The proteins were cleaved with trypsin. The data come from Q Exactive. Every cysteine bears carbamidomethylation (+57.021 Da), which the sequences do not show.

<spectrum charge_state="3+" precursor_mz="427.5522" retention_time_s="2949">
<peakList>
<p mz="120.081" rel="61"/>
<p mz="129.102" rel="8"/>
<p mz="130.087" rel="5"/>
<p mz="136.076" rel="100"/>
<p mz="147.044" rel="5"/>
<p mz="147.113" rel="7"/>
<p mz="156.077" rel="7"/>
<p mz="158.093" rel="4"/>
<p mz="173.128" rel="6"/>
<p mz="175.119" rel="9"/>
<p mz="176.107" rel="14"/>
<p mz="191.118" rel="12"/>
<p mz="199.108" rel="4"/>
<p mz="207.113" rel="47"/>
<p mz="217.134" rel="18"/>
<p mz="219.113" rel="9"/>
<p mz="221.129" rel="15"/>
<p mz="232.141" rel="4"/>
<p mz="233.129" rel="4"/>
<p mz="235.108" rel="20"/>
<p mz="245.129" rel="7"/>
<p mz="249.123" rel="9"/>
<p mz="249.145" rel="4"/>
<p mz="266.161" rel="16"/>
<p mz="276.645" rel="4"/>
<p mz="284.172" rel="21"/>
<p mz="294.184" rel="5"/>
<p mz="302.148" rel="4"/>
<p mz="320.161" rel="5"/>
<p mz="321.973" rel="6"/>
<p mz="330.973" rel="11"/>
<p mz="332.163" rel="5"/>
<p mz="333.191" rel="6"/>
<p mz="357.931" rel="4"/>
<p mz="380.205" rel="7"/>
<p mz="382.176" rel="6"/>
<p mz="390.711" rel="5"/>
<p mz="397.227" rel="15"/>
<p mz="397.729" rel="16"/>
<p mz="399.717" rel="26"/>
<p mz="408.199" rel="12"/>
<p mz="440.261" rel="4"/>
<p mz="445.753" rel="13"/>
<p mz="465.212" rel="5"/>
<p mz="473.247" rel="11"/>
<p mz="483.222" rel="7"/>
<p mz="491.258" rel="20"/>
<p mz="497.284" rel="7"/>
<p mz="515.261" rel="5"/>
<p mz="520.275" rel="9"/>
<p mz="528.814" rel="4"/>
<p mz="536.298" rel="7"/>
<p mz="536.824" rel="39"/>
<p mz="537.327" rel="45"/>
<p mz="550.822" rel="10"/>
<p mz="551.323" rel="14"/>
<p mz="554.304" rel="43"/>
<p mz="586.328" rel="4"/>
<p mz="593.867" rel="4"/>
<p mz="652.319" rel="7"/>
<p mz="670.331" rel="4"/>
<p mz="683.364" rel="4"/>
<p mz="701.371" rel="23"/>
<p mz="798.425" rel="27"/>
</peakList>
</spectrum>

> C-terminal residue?
Lysine, written K.

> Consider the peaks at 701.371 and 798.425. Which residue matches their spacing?
Spacing 97.054 -> proline (P), residue mass 97.053.

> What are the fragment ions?
147.113 y1+ +K | 284.172 y2+ +H | 440.261 y4+ +GV | 497.284 y5+ +G | 249.145 y5++ | 554.304 y6+ +G | 701.371 y7+ +F | 798.425 y8+ +P | 399.717 y8++ | 235.108 b2+ +YA | 382.176 b3+ +F | 483.222 b4+ +T | 129.102 y1-H2O+ | 130.087 y1-NH3+ | 266.161 y2-H2O+ | 515.261 y10-NH3++ | 465.212 b4-H2O+ | 207.113 a2+ | 191.118 int(AF-CO) | 199.108 int(TP) | 217.134 int(PF-CO) | 219.113 int(AF) | 221.129 int(FT-CO) | 245.129 int(PF) | 249.123 int(FT) | 302.148 int(PFG) | 320.161 int(AFT) | 120.081 imm F | 136.076 imm Y

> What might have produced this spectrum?
YAFTPFGGGVHK, 0.99

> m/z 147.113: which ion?
The peak at m/z 147.113 comes from y1+, that is, the last residue (K), charge 1+.

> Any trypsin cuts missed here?
Count: 0.